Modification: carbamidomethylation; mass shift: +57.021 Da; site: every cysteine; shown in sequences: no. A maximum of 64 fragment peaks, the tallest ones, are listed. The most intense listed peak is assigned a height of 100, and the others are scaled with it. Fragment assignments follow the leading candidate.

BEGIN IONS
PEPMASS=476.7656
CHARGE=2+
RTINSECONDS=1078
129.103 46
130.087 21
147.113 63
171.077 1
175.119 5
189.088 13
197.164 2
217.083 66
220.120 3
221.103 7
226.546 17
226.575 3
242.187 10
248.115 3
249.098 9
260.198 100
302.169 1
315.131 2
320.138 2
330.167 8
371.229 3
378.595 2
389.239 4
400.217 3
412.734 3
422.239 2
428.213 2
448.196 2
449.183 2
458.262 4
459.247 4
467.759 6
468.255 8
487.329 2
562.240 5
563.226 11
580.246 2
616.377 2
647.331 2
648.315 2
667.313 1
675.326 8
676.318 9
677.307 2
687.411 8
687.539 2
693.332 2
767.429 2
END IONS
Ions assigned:
147.11 → y1
260.20 → y2
487.33 → y4
616.38 → y5
687.41 → y6
412.73 → y7²⁺
580.25 → b5
693.33 → b6
129.10 → y1-H2O
130.09 → y1-NH3
242.19 → y2-H2O
248.12 → b2-H2O
249.10 → b2-NH3
320.14 → b3-NH3
448.20 → b4-H2O
449.18 → b4-NH3
562.24 → b5-H2O
563.23 → b5-NH3
675.33 → b6-H2O
676.32 → b6-NH3
467.76 → precursor-H2O²⁺
468.26 → precursor-NH3²⁺
315.13 → AEN internal
428.21 → AENL internal
Assignment: QHAENLIK
Estimated confidence: 0.99
Lower-ranked matches: none in contention
Intensity explained: 67% | Taxon: Fervidobacterium pennivorans | Precursor neutral mass: 951.517 Da

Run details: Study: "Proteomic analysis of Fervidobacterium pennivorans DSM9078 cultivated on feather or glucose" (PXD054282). Organism(s): Fervidobacterium pennivorans DSM 9078. Proteolytic enzyme: trypsin. Note that the instrument was Orbitrap Exploris 480.